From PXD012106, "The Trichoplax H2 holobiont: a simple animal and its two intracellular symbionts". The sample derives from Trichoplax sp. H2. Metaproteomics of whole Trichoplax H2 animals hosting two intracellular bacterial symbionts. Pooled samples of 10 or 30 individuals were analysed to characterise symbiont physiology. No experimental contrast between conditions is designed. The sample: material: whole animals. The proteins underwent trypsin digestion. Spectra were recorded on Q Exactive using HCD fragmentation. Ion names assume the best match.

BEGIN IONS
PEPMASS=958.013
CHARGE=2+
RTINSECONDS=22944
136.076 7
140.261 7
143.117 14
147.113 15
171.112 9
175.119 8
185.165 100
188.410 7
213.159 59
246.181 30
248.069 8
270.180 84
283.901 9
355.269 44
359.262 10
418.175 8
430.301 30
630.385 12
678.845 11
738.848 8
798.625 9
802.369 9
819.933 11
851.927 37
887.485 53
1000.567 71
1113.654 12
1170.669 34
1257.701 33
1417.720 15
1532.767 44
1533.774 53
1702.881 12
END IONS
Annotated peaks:
y1 147.113
y2 246.181
y3 359.262
y4 430.301
y6 630.385
y8 887.485
y9 1000.567
y10 1113.654
y11 1170.669
y12 1257.701
y13 1417.720
y14 1532.767
y16 1702.881
y16^2+ 851.927
b2 213.159
b3 270.180
b8 802.369
a2 185.165
IG-28 internal 143.117
IG internal 171.112
C[Carbamidomethyl]S internal 248.069
C[Carbamidomethyl]SGI internal 418.175
y14 isotope 1533.774
Proposed peptide: VIGIDC[Carbamidomethyl]SGIIEQAEAIVK 0.99
Calculated mass: 1914.0132 Da; Cleavages seen: 14 of 17; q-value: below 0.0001; Measured neutral mass: 1914.011 Da; Order taken from the database: V1-I2, E11-Q12, A13-E14